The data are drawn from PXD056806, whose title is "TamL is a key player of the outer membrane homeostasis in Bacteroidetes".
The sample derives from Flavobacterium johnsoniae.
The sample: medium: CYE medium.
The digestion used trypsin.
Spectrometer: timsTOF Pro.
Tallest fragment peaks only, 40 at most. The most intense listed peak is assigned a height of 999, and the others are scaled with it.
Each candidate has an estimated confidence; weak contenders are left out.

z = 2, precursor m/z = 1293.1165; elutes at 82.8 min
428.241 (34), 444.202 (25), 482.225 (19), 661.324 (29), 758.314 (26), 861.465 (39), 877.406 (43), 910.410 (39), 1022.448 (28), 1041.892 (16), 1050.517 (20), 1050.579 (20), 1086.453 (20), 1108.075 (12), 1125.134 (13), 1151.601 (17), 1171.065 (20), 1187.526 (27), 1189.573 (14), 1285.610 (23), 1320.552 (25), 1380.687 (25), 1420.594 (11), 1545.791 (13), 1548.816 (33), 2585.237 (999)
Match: MLTDSITDYFFTTSTSASENLLK - 90%
Modified residues: none
Elemental formula: C114H177N25O41S
Bonds covered: 6 of 22
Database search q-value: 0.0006
Measured neutral mass: 2584.218 Da
Fragment assignments:
- 861.47: y8
- 1545.79: y14
- 1171.07: y21^2
- 661.32: b6
- 877.41: b8 +TD
- 1187.53: b10 +YF
- 1380.69: y13-H2O
- 1022.45: b9-H2O
- 2585.24: parent